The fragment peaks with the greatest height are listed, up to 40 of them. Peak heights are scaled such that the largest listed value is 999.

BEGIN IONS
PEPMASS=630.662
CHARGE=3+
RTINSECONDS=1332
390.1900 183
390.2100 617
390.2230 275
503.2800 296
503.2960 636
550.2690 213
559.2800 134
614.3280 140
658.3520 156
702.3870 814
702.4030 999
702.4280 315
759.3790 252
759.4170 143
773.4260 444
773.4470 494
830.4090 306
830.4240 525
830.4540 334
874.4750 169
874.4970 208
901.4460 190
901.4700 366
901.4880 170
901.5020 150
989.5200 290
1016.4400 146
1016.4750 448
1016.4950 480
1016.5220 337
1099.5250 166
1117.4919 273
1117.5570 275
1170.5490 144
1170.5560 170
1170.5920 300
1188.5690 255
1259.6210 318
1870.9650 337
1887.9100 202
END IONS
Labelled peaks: 702.4280 (y6), 773.4470 (y7 +A), 874.4970 (y8 +T), 989.5200 (y9 +D), 658.3520 (b5), 759.3790 (b6 +T), 830.4090 (b7 +A), 901.4460 (b8 +A), 1016.4750 (b9 +D), 1117.5570 (b10 +T), 559.2800 (b10++), 1188.5690 (b11 +A), 1259.6210 (b12 +A), 1099.5250 (b10-H2O), 550.2690 (b10-H2O++), 1170.5560 (b11-H2O)
Top candidate: DLRSWTAADTAAQISKR (0.90)
Modified residues: none
Monoisotopic mass: 1888.9755 Da
Bond coverage: 8 of 16
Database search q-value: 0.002
Neutral mass: 1888.964 Da

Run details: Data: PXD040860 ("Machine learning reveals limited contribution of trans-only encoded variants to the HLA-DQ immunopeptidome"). The sample was taken from Homo sapiens. HLA-DQ-bound peptides were purified with an HLA-DQ-specific antibody from 16 HLA-homozygous B lymphoblastoid cell lines covering 14 frequent HLA-DQ molecules. The data were used to train and evaluate a peptide presentation predictor and to test whether trans-only HLA-DQ alpha/beta variants contribute to the HLA-DQ immunopeptidome. Each cell line's eluate was fractionated by reversed-phase HPLC, and each fraction was run separately. Sample details: run type: fraction series; strain: IHW09075; material: HLA-homozygous B lymphoblastoid cells; medium: RPMI with 15% fetal bovine serum and sodium pyruvate; extract: HLA-DQ-bound peptides (SPVL3 antibody affinity eluate); fraction: RP-HPLC fraction 20. The analysis was done without digesting the sample with a protease. The peptides were measured on TripleTOF 5600.